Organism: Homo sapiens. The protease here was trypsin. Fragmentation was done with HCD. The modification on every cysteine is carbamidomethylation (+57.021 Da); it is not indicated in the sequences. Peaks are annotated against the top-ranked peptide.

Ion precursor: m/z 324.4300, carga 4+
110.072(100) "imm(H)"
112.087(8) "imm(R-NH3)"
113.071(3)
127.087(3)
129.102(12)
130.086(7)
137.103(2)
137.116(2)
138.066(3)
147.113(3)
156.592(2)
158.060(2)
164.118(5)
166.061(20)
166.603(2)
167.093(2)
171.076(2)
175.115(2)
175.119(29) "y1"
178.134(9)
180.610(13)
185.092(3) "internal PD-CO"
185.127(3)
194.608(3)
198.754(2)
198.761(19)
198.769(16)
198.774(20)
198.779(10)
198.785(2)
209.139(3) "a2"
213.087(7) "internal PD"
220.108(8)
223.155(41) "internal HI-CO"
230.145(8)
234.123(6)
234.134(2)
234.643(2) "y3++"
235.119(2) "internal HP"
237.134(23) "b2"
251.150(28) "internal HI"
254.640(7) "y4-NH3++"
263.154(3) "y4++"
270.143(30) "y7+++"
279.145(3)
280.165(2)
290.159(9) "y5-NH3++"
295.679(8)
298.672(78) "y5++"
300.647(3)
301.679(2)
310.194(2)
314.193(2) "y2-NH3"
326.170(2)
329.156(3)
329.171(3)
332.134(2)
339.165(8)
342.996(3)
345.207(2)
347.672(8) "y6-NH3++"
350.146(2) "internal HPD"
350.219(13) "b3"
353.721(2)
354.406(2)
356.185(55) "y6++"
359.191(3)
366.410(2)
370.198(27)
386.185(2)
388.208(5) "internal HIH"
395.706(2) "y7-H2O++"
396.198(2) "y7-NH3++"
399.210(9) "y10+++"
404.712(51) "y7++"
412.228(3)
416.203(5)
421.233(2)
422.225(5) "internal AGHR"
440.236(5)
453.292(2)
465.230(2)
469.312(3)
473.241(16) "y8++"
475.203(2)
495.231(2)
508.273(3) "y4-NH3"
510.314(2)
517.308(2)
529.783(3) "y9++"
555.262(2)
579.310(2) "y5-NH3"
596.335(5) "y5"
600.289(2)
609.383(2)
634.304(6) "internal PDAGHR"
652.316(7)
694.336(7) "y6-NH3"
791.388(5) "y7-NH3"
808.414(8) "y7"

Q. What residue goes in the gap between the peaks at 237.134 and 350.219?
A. The peaks are 113.085 apart, matching leucine or isoleucine (L/I) with residue mass 113.084.

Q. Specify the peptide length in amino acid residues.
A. Peptide length = 11 residues.

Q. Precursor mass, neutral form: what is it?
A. Taking the proton mass 1.00728 off the m/z and then multiplying by 4 gives 1293.691 Da.

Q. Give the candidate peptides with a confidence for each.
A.
  VHIHPDAGHRR (high, 90%)

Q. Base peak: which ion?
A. Ion imm(H) is the peak at m/z 110.072: the immonium ion of histidine.

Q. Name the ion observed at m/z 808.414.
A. Peak m/z 808.414 -> y7: the last 7 residues (PDAGHRR), charge 1+.

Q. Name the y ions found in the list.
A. y1, y3, y4, y5, y6, y7, y8, y9 and y10.